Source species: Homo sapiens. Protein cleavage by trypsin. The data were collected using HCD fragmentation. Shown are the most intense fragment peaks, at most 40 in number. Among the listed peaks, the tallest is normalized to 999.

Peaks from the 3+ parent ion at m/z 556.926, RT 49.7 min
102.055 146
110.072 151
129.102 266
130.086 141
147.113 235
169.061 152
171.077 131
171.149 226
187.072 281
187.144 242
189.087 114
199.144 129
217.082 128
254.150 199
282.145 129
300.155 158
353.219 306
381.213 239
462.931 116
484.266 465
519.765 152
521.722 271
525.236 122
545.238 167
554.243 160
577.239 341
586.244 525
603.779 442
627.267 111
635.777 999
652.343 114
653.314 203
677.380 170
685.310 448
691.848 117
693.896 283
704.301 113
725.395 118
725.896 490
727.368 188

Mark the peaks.
147.113  y1
704.301  y6
521.722  y9²⁺
586.244  y10²⁺
635.777  y11²⁺
685.310  y12²⁺
187.072  b2
300.155  b3
129.102  y1-H2O
130.086  y1-NH3
554.243  y10-CH4SO²⁺
577.239  y10-H2O²⁺
603.779  y11-CH4SO²⁺
627.267  y11-NH3²⁺
653.314  y12-CH4SO²⁺
169.061  b2-H2O
282.145  b3-H2O
381.213  b4-H2O
102.055  a1
171.149  internal-VV-CO
189.087  internal-ES-CO
199.144  internal-VV
217.082  internal-ES
110.072  imm H

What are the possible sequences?
EGIVVESNHDSHM[+15.9949]AK
Confidence in the match: 99%

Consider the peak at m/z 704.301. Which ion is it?
At m/z 704.301: y6, corresponding to the last 6 residues (DSHMAK), charge 1+.

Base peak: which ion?
m/z 635.777 = y11²⁺; the last 11 residues (VESNHDSHMAK), charge 2+.